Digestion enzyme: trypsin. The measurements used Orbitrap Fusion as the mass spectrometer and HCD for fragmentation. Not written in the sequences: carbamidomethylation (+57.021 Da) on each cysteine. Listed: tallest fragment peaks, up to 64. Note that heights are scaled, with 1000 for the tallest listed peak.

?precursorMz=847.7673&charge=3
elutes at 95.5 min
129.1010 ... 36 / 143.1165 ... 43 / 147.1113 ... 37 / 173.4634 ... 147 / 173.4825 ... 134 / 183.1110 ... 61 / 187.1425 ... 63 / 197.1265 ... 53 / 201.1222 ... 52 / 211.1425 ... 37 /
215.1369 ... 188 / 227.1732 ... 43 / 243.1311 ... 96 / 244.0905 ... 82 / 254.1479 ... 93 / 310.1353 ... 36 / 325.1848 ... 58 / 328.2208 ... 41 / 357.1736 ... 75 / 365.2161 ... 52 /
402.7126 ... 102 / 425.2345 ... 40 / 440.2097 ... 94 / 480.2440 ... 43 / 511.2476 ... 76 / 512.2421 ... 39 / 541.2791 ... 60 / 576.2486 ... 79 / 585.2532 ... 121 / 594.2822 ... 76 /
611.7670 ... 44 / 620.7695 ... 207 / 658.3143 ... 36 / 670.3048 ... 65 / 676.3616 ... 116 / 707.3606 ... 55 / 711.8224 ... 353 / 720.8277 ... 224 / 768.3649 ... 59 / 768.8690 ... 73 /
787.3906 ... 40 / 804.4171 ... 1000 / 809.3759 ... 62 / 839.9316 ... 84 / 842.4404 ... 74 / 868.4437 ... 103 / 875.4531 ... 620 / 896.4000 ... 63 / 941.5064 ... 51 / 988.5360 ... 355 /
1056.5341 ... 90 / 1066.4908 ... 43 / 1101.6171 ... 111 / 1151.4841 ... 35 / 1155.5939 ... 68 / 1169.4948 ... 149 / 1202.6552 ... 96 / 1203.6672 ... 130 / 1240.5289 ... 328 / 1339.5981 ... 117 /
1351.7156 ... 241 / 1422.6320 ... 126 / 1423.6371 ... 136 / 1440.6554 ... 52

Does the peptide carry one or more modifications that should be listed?
No modification to report.

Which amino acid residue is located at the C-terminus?
Lysine, written K.

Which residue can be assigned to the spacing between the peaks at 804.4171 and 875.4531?
gap=71.0360; residue=alanine (A); residue mass=71.0371

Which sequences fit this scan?
#1 DAGLSDHLSGSEAVTLLAPLNDAFK | 99%

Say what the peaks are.
147.1113 y1+
365.2161 y3+
183.1110 y3++
480.2440 y4+
594.2822 y5+
707.3606 y6+
804.4171 y7+
402.7126 y7++
875.4531 y8+
988.5360 y9+
1101.6171 y10+
1202.6552 y11+
244.0905 b3+
357.1736 b4+
809.3759 b8+
896.4000 b9+
1169.4948 b12+
585.2532 b12++
1240.5289 b13+
620.7695 b13++
1339.5981 b14+
670.3048 b14++
1440.6554 b15+
720.8277 b15++
129.1010 y1-H2O+
787.3906 y7-NH3+
1151.4841 b12-H2O+
576.2486 b12-H2O++
611.7670 b13-H2O++
1422.6320 b15-H2O+
711.8224 b15-H2O++
768.3649 b16-H2O++
187.1425 internal-TL-CO
197.1265 internal-TL-H2O
201.1222 internal-LS
211.1425 internal-PL
215.1369 internal-TL
227.1732 internal-LL
325.1848 internal-PLN
328.2208 internal-TLL
440.2097 internal-PLND
511.2476 internal-PLNDA
658.3143 internal-PLNDAF
768.8690 b16-H2O++ iso1
1203.6672 y11+ iso1
1423.6371 b15-H2O+ iso1
Probable second peptide in the scan: EIISPLTTLSGIVVTEGPTEPVVDVTTVHTQR, charge 4, m/z 847.96; its peaks: b2+ 243.1311, y4+ 541.2791, y7+ 842.4404, y8+ 941.5064, y9+ 1056.5341, y10+ 1155.5939, y12+ 1351.7156